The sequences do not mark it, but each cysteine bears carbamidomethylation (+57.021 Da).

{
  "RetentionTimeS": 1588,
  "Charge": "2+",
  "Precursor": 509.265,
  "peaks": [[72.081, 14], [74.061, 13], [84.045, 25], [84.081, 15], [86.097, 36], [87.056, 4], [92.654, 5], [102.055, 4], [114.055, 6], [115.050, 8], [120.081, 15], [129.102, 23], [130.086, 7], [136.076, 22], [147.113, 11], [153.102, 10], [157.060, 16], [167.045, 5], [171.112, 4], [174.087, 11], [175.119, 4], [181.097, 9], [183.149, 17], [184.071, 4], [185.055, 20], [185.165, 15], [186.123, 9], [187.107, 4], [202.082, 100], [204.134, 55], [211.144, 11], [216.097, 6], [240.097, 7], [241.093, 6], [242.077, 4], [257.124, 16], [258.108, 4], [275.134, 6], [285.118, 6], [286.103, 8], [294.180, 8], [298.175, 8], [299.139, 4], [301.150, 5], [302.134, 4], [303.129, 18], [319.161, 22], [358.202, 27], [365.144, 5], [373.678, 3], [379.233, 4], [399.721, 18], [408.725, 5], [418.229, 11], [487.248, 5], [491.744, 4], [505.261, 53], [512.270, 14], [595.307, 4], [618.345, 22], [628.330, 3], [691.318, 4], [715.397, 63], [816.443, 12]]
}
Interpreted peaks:
- y1, 147.113
- y2, 204.134
- y3, 319.161
- y4, 418.229
- y5, 505.261
- y6, 618.345
- y7, 715.397
- y7++, 358.202
- y8, 816.443
- y8++, 408.725
- b2, 202.082
- b3, 303.129
- y1-H2O, 129.102
- y1-NH3, 130.086
- y2-H2O, 186.123
- y2-NH3, 187.107
- y3-H2O, 301.150
- y3-NH3, 302.134
- y5-H2O, 487.248
- y8-H2O++, 399.721
- b2-H2O, 184.071
- b2-NH3, 185.055
- b3-H2O, 285.118
- b3-NH3, 286.103
- a2, 174.087
- a3, 275.134
- int(PI-CO), 183.149
- int(PI), 211.144
- int(NT), 216.097
- int(PIS), 298.175
- int(PISVD), 512.270
- V immonium, 72.081
- T immonium, 74.061
- K-NH3 immonium, 84.081
- L/I immonium, 86.097
- N immonium, 87.056
ID: SNTPISVDGK, 99%
PTMs: none
Bond coverage: 8 of 9
Source protein: Glucose-6-phosphate isomerase (GPI, A0A671TJT3)
Neutral mass: 1016.515 Da
Residues whose order the peaks leave open: S1-N2

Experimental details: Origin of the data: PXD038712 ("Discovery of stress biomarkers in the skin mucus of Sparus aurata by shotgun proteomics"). Species sampled: Sparus aurata. Sample details: material: skin mucus; treatment: hypoxia. The enzyme used for digestion was trypsin. Which instrument? Q Exactive.